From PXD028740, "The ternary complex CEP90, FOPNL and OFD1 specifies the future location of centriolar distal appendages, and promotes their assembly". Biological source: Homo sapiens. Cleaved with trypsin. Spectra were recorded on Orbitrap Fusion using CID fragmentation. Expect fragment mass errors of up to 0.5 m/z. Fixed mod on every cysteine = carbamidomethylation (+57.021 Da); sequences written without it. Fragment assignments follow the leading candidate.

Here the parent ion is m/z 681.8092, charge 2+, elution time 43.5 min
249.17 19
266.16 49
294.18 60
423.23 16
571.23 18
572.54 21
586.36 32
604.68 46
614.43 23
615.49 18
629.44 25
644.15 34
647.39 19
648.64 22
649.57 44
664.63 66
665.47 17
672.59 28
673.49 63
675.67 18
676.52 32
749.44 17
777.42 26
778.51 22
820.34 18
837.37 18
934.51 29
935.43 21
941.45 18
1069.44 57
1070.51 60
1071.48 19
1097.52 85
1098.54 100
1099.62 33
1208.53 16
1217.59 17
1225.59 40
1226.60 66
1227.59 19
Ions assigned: y2 at 294.18; y3 at 423.23; y4 at 586.36; y5 at 749.44; y6 at 820.34; y7 at 934.51; y8 at 1097.52; y9 at 1225.59; b2 at 266.16; b5 at 614.43; b6 at 777.42; b8 at 1069.44; y9-NH3 at 1208.53; b2-NH3 at 249.17; y7 13C at 935.43
Interpretation: HQYNAYYEFK (near certain)
Modified residues: none; Calculated mass: 1361.6041 Da; Precursor error: -0.1 ppm; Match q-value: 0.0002; Protein match: Splicing factor, suppressor of white-apricot homolog (SFSWAP, Q12872); Residues: 493-502; Taxon: Homo sapiens; Precursor neutral mass: 1361.604 Da; Specificity: one end was not made by the enzyme; Stretches of unproven order: F9-K10